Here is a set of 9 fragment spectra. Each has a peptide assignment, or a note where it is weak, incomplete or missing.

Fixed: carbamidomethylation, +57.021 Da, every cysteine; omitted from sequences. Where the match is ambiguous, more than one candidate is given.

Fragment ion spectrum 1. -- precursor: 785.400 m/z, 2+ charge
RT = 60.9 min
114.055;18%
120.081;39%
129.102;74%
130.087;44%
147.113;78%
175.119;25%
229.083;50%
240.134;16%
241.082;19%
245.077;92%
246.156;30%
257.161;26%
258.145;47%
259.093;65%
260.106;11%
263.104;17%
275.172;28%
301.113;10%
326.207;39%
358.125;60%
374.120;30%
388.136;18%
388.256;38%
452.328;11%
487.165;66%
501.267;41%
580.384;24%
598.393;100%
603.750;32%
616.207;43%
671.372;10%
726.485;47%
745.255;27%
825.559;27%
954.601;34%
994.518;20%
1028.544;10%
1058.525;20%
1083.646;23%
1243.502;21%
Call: [Acetyl]-ADEEEEVKPILQK (confidence 0.99)
What each peak is: 147.113 is y(1) | 275.172 is y(2) | 388.256 is y(3) | 598.393 is y(5) | 726.485 is y(6) | 825.559 is y(7) | 954.601 is y(8) | 1083.646 is y(9) | 671.372 is y(11)^2+ | 114.055 is b(1) | 229.083 is b(2) | 358.125 is b(3) | 487.165 is b(4) | 616.207 is b(5) | 745.255 is b(6) | 129.102 is y(1)-H2O | 130.087 is y(1)-NH3 | 257.161 is y(2)-H2O | 258.145 is y(2)-NH3 | 241.082 is int EE-H2O | 245.077 is int DE | 259.093 is int EE | 374.120 is int DEE | 388.136 is int EEE

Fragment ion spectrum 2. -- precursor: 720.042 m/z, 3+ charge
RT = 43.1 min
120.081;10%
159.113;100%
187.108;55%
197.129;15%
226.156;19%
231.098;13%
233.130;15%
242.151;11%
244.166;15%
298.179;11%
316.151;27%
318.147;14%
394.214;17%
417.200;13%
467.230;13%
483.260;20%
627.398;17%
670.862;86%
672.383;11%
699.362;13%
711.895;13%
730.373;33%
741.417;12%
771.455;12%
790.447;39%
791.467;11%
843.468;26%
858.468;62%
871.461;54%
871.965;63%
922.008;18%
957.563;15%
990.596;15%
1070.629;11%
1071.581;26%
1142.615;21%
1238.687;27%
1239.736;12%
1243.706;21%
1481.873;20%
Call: SVETPYGSVTFTVYGTPKPK (confidence 0.90)
What each peak is: 244.166 is y(2) | 790.447 is y(7) | 1238.687 is y(11) | 871.461 is y(16)^2+ | 187.108 is b(2) | 316.151 is b(3) | 417.200 is b(4) | 226.156 is y(2)-H2O | 159.113 is a(2) | 318.147 is int PYG | 120.081 is immonium F | 871.965 is y(16)^2+ 13C

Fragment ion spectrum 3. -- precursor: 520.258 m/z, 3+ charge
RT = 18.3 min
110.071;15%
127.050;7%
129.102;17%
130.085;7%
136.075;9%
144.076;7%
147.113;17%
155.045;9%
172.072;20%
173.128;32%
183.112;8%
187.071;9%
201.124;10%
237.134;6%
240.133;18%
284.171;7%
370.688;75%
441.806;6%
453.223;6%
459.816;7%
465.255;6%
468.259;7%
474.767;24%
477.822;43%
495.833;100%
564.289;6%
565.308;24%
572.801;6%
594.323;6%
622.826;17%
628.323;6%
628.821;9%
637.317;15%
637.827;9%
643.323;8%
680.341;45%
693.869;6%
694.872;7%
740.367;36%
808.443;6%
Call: [Acetyl]-ELFSHYFDLFAK (confidence 0.60)
What each peak is: 147.113 is y(1) | 183.112 is y(3)^2+ | 564.289 is y(9)^2+ | 129.102 is y(1)-H2O | 130.085 is y(1)-NH3 | 201.124 is y(2)-NH3 | 628.821 is y(10)-H2O^2+ | 110.071 is immonium H | 136.075 is immonium Y

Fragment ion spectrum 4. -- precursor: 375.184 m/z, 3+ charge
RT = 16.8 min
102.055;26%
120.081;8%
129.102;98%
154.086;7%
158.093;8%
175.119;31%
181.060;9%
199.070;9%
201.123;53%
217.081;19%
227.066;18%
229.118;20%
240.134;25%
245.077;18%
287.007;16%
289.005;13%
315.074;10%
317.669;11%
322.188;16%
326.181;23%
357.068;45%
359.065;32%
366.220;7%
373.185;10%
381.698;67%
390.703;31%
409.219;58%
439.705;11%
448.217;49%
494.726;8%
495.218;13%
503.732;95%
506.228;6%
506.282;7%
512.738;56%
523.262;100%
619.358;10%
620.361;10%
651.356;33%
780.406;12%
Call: VEDEKNSFR (confidence 0.99)
What each peak is: 175.119 is y(1) | 322.188 is y(2) | 409.219 is y(3) | 523.262 is y(4) | 651.356 is y(5) | 326.181 is y(5)^2+ | 780.406 is y(6) | 390.703 is y(6)^2+ | 448.217 is y(7)^2+ | 512.738 is y(8)^2+ | 229.118 is b(2) | 158.093 is y(1)-NH3 | 317.669 is y(5)-NH3^2+ | 381.698 is y(6)-H2O^2+ | 439.705 is y(7)-NH3^2+ | 503.732 is y(8)-H2O^2+ | 201.123 is a(2) | 217.081 is int ED-CO | 227.066 is int ED-H2O | 245.077 is int ED | 102.055 is immonium E | 120.081 is immonium F

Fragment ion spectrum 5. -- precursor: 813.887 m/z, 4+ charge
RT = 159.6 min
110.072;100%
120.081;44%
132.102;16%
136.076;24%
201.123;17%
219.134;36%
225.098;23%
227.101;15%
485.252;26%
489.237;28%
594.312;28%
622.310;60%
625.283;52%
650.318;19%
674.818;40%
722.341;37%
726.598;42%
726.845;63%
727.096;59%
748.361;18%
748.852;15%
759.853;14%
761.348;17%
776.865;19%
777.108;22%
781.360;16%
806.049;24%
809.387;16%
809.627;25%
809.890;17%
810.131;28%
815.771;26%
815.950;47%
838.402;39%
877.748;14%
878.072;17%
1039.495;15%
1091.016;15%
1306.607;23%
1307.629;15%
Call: HSLFHPEDTGQVFQVSHSFPHPLYDMSL (confidence 0.90)
What each peak is: 132.102 is y(1) | 219.134 is y(2) | 838.402 is y(7) | 1306.607 is y(11) | 722.341 is y(12)^2+ | 877.748 is y(23)^3+ | 225.098 is b(2) | 485.252 is b(4) | 622.310 is b(5) | 625.283 is b(11)^2+ | 674.818 is b(12)^2+ | 1091.016 is b(19)^2+ | 201.123 is y(2)-H2O | 594.312 is a(5) | 809.387 is precursor-H2O^4+ | 809.627 is precursor-NH3^4+ | 227.101 is int PE | 489.237 is int PLYD | 110.072 is immonium H | 120.081 is immonium F | 136.076 is immonium Y

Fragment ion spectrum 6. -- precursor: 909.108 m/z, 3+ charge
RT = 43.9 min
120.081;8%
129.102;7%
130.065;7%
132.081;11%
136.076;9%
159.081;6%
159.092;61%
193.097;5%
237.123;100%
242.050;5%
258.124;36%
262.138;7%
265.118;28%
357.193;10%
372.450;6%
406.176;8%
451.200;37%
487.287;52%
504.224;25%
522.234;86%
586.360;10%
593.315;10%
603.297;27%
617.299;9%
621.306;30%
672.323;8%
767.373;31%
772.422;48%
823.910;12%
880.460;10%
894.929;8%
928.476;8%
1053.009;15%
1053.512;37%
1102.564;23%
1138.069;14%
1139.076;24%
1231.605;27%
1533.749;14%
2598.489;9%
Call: TYWAVSEELLPNSGHGPDGEVPKDK (confidence 0.90)
What each peak is: 262.138 is y(2) | 487.287 is y(4) | 586.360 is y(5) | 772.422 is y(7) | 1533.749 is y(15) | 767.373 is y(15)^2+ | 823.910 is y(16)^2+ | 880.460 is y(17)^2+ | 1053.009 is y(20)^2+ | 1102.564 is y(21)^2+ | 1138.069 is y(22)^2+ | 265.118 is b(2) | 451.200 is b(3) | 522.234 is b(4) | 621.306 is b(5) | 129.102 is y(1)-H2O | 504.224 is b(4)-H2O | 603.297 is b(5)-H2O | 237.123 is a(2) | 593.315 is a(5) | 258.124 is int WA | 357.193 is int WAV | 136.076 is immonium Y | 159.092 is immonium W | 1053.512 is y(20)^2+ 13C

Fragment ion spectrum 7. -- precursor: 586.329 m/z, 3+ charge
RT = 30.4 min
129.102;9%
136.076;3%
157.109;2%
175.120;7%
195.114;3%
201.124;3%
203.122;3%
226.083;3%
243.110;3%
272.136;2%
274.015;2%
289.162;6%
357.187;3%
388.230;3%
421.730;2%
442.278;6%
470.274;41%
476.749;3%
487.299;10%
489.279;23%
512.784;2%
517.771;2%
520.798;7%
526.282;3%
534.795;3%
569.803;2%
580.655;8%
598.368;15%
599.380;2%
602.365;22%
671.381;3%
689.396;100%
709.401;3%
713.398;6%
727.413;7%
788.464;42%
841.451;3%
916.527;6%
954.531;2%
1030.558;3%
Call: REALKENQVSLTVNR (confidence 0.99)
What each peak is: 175.120 is y(1) | 289.162 is y(2) | 388.230 is y(3) | 489.279 is y(4) | 602.365 is y(5) | 689.396 is y(6) | 788.464 is y(7) | 916.527 is y(8) | 1030.558 is y(9) | 357.187 is b(3) | 470.274 is b(4) | 598.368 is b(5) | 727.413 is b(6) | 841.451 is b(7) | 534.795 is b(9)^2+ | 157.109 is y(1)-H2O | 272.136 is y(2)-NH3 | 671.381 is y(6)-H2O | 709.401 is b(6)-H2O | 476.749 is b(8)-NH3^2+ | 526.282 is b(9)-NH3^2+ | 569.803 is b(10)-NH3^2+ | 442.278 is a(4) | 580.655 is precursor-NH3^3+ | 201.124 is int SL | 243.110 is int NQ

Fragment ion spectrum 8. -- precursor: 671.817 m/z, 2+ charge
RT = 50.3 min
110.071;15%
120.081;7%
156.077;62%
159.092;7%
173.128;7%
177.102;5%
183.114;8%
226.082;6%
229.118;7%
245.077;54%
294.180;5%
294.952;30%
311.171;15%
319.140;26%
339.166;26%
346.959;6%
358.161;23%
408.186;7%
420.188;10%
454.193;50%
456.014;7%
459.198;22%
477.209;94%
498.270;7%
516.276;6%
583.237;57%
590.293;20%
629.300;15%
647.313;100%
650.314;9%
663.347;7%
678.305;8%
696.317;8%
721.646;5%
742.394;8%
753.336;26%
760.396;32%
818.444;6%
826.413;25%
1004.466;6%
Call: [Gln->pyro-Glu]-QNLDELGIGTYH (confidence 0.99)
What each peak is: 156.077 is y(1) | 319.140 is y(2) | 420.188 is y(3) | 477.209 is y(4) | 590.293 is y(5) | 647.313 is y(6) | 760.396 is y(7) | 1004.466 is y(9) | 226.082 is b(2) | 339.166 is b(3) | 454.193 is b(4) | 583.237 is b(5) | 696.317 is b(6) | 753.336 is b(7) | 459.198 is y(4)-H2O | 629.300 is y(6)-H2O | 742.394 is y(7)-H2O | 678.305 is b(6)-H2O | 311.171 is a(3) | 229.118 is int LD | 245.077 is int DE | 358.161 is int LDE | 110.071 is immonium H

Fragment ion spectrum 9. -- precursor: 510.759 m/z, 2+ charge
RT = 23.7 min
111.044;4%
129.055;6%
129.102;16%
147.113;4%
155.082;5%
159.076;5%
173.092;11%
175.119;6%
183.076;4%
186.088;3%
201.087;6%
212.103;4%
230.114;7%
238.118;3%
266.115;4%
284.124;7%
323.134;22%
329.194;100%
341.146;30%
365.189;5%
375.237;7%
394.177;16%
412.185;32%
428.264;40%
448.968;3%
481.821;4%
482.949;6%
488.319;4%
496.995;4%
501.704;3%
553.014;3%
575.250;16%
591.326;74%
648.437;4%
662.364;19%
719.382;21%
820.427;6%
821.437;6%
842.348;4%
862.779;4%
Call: EATGAYVPGR (confidence 0.99)
What each peak is: 175.119 is y(1) | 329.194 is y(3) | 428.264 is y(4) | 591.326 is y(5) | 662.364 is y(6) | 719.382 is y(7) | 820.427 is y(8) | 201.087 is b(2) | 183.076 is b(2)-H2O | 284.124 is b(3)-H2O | 341.146 is b(4)-H2O | 412.185 is b(5)-H2O | 575.250 is b(6)-H2O | 173.092 is a(2) | 155.082 is int PG | 159.076 is int TG | 212.103 is int ATG-H2O | 230.114 is int ATG | 821.437 is y(8) 13C

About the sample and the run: The sample material stems from Homo sapiens. Fragmentation | HCD.